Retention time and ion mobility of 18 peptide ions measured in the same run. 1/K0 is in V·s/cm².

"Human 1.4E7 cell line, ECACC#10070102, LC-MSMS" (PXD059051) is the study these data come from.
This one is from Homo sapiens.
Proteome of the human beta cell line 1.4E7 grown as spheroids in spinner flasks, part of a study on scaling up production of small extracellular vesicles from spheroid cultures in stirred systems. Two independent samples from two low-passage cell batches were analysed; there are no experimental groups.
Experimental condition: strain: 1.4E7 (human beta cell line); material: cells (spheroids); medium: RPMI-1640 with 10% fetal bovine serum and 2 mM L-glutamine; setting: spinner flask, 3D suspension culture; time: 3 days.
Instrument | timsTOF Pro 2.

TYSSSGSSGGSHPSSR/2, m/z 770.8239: 4.2 min, 1/K0 1.017
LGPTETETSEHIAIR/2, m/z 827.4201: 17.0 min, 1/K0 1.099
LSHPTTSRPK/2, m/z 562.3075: 4.6 min, 1/K0 0.840
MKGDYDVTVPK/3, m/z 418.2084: 13.8 min, 1/K0 0.771
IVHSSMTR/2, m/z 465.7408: 5.0 min, 1/K0 0.794
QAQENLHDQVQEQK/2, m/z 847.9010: 7.0 min, 1/K0 1.055
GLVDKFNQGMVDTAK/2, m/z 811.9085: 23.1 min, 1/K0 1.061
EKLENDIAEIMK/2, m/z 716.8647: 28.9 min, 1/K0 1.013
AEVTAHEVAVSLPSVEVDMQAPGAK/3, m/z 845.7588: 32.1 min, 1/K0 1.112
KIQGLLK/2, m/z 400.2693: 11.1 min, 1/K0 0.759
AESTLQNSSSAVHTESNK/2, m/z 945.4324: 7.5 min, 1/K0 1.108
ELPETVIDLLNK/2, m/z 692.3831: 39.7 min, 1/K0 0.963
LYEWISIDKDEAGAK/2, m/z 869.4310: 28.9 min, 1/K0 1.127
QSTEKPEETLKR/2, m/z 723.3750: 5.8 min, 1/K0 0.956
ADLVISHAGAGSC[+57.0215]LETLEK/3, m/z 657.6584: 25.9 min, 1/K0 0.940
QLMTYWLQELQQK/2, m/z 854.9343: 40.7 min, 1/K0 1.088
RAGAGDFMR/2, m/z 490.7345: 9.6 min, 1/K0 0.817
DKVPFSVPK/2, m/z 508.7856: 18.4 min, 1/K0 0.823